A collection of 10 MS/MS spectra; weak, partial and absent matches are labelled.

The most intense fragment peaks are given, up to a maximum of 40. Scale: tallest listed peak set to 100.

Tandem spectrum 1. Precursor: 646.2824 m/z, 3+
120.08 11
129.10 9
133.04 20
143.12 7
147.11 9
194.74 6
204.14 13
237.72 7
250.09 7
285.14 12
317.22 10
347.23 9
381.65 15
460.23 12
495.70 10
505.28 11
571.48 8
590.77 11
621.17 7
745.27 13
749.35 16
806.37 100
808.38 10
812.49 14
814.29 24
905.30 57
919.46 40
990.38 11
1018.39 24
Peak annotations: [(147.11, "y1 +K"), (204.14, "y2 +G"), (317.22, "y3 +L"), (505.28, "y5 +MG"), (749.35, "y7 +DE"), (806.37, "y8 +G"), (919.46, "y9 +L"), (460.23, "y9 2+"), (285.14, "b2 +FH"), (745.27, "b6"), (905.30, "b7 +C[Carbamidomethyl]"), (1018.39, "b8 +I"), (129.10, "y1-H2O"), (120.08, "imm. F"), (133.04, "imm. C(cam)")]
Sequences that fit: {"FHC[Carbamidomethyl]QN[Deamidated]GC[Carbamidomethyl]ILGDEMGLGK": "95%"}

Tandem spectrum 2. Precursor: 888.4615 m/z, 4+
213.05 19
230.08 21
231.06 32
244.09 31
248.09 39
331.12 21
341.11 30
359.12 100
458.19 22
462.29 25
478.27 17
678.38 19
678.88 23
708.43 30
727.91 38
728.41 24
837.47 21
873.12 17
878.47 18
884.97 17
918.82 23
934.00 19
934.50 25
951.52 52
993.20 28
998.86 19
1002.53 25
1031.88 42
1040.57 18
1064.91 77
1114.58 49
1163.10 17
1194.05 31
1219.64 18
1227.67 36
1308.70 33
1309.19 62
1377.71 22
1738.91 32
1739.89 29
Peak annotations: [(462.29, "y4"), (708.43, "y6 +FV"), (837.47, "y7 +E"), (951.52, "y8 +N"), (1114.58, "y9 +Y"), (1227.67, "y10 +L"), (1738.91, "y14"), (934.00, "y15 2+ +K"), (1002.53, "y16 2+ +H"), (1308.70, "y22 2+"), (998.86, "y25 3+ +QLH"), (1031.88, "y26 3+ +V"), (1064.91, "y27 3+ +V"), (231.06, "b2 +DN[Deamidated]"), (359.12, "b3 +Q"), (458.19, "b4 +V"), (934.50, "y8-NH3"), (213.05, "b2-H2O"), (341.11, "b3-H2O"), (331.12, "a3"), (244.09, "int(N[Deamidated]Q)"), (1309.19, "y22 2+ isotope")]
Sequences that fit: {"DN[Deamidated]QVVQLHPSTVLDHKPEWVLYNEFVLTTK": "60%", "DNQ[Deamidated]VVQLHPSTVLDHKPEWVLYNEFVLTTK": "25%"}

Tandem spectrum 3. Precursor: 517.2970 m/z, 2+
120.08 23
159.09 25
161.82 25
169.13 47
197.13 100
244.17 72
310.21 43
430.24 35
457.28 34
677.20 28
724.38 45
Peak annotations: [(244.17, "y2 +PK"), (430.24, "y3 +W"), (724.38, "y5 +FF"), (197.13, "b2 +[Delta:H(2)C(2)]-IG"), (310.21, "b3 +L"), (457.28, "b4 +F"), (169.13, "a2"), (120.08, "imm. F"), (159.09, "imm. W")]
Sequences that fit: {"[Delta:H(2)C(2)]-IGLFFWPK": "90%"}

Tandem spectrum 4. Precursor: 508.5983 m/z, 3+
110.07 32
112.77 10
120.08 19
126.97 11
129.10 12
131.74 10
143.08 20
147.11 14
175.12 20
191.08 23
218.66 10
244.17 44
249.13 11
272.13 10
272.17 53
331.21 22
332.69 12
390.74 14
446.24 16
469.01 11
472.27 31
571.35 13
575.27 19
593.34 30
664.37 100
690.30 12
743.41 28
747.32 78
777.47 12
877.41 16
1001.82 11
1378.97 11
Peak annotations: [(175.12, "y1 +R"), (331.21, "y3 +GV"), (446.24, "y4 +D"), (575.27, "y5 +E"), (690.30, "y6 +D"), (747.32, "y7 +G"), (593.34, "b5"), (664.37, "b6 +A"), (332.69, "b6 2+"), (777.47, "b7 +L")]
Sequences that fit: {"[Delta:H(2)C(2)]-LRAPEALGDEDGVR": "75%"}

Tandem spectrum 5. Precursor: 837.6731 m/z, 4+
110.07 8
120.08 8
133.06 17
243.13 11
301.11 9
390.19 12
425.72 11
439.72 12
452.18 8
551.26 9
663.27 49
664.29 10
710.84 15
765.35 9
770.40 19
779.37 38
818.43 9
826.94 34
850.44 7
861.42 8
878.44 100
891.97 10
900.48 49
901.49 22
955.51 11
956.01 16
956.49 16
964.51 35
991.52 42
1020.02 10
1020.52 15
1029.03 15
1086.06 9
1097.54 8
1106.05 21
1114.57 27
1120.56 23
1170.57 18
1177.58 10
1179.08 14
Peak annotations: [(878.44, "y7"), (439.72, "y7 2+"), (991.52, "y8 +I"), (1177.58, "y10 +AD"), (710.84, "y12 2+ +DQ"), (110.07, "imm. H")]
Sequences that fit: {"YHKALLLLEGLQHMLS[Phospho]DQADIENVTKC[Carbamidomethyl]K": "20%", "Y[Phospho]HKALLLLEGLQHMLSDQADIENVTKC[Carbamidomethyl]K": "15%"}

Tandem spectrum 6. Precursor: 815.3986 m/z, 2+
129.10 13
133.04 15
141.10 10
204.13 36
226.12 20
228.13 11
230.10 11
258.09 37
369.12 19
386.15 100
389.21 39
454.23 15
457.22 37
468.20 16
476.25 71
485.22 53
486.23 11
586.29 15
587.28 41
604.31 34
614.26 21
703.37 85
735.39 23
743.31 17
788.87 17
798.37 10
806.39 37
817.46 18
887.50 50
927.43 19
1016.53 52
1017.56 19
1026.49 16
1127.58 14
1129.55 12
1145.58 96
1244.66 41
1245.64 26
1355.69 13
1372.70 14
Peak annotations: -
Sequences that fit: none found

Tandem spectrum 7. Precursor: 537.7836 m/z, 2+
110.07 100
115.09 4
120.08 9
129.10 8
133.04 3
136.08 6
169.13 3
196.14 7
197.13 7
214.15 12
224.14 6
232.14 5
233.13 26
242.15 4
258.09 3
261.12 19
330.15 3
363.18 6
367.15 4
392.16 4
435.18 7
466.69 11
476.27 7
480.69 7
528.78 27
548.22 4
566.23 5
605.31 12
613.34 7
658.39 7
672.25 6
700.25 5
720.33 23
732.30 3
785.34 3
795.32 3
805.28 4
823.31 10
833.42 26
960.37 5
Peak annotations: [(232.14, "y2 +GR"), (363.18, "y3 +M"), (476.27, "y4 +L"), (605.31, "y5 +E"), (720.33, "y6 +D"), (833.42, "y7 +L"), (242.15, "b2 +QL"), (224.14, "b2-H2O"), (214.15, "a2"), (528.78, "precursor-H2O 2+")]
Sequences that fit: {"QLLDELMGR": "99%"}

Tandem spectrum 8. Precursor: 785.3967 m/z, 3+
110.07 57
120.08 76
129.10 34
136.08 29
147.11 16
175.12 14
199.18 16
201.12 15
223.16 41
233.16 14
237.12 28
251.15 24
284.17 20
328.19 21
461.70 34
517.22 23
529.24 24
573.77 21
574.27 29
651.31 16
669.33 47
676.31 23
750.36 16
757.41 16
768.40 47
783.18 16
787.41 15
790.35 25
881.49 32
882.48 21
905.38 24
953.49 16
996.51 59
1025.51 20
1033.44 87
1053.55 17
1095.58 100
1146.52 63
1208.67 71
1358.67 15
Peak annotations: [(147.11, "y1 +K"), (284.17, "y2 +H"), (669.33, "y5 +EQQ"), (768.40, "y6 +V"), (881.49, "y7 +L"), (996.51, "y8 +D"), (1095.58, "y9 +V"), (1208.67, "y10 +I"), (251.15, "b2 +HI"), (529.24, "b4 +DY"), (676.31, "b5 +F"), (790.35, "b6 +N"), (905.38, "b7 +N[Deamidated]"), (1033.44, "b8 +Q"), (517.22, "b8 2+"), (1146.52, "b9 +I"), (573.77, "b9 2+"), (1358.67, "b11 +IV"), (129.10, "y1-H2O"), (651.31, "y5-H2O"), (223.16, "a2"), (328.19, "int(IVD)"), (110.07, "imm. H"), (120.08, "imm. F"), (136.08, "imm. Y"), (574.27, "b9 2+ isotope")]
Sequences that fit: {"HIDYFNN[Deamidated]QIIVDLVEQQHK": "90%", "HIDYFN[Deamidated]NQIIVDLVEQQHK": "5%"}

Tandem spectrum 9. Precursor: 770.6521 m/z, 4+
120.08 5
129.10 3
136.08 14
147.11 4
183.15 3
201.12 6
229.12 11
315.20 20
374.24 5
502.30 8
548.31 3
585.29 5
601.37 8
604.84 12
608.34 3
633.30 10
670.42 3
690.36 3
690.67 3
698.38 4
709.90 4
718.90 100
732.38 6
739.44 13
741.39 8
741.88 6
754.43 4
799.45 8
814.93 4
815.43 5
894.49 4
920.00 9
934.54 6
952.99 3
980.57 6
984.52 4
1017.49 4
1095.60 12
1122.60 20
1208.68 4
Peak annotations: [(147.11, "y1 +K"), (374.24, "y3 +NL"), (502.30, "y5 +GA"), (601.37, "y6 +V"), (934.54, "y9 +YGI"), (741.39, "y14 2+"), (814.93, "y15 2+ +F"), (920.00, "y17 2+ +PL"), (984.52, "y18 2+ +E"), (670.42, "b6"), (799.45, "b7 +E"), (129.10, "y1-H2O"), (732.38, "y14-H2O 2+"), (120.08, "imm. F"), (136.08, "imm. Y"), (815.43, "y15 2+ isotope")]
Sequences that fit: {"KLDVTIEPSEEPLFPADELYGIVGANLK with a sodium ion in place of a proton (+21.982 Da); the site is not settled": "40%"}

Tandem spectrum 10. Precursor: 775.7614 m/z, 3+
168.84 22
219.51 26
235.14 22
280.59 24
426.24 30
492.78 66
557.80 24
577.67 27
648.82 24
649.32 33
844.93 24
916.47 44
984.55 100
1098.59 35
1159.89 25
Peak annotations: [(984.55, "y8"), (492.78, "y8 2+"), (1098.59, "y9 +N"), (649.32, "b5"), (916.47, "b8 +PGL"), (557.80, "b10 2+ +PT"), (426.24, "int(PTLN)")]
Sequences that fit: {"LN[Deamidated]YTRPGLPTLNPQLLEAWK": "85%"}

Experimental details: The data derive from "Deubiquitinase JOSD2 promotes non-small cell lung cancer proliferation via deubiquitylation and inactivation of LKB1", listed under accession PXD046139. The biological material was derived from Homo sapiens. Sample conditions: material: cell lysate affinity pull-down. Proteolysis was carried out with trypsin. Run on Q Exactive Plus, fragmented with HCD.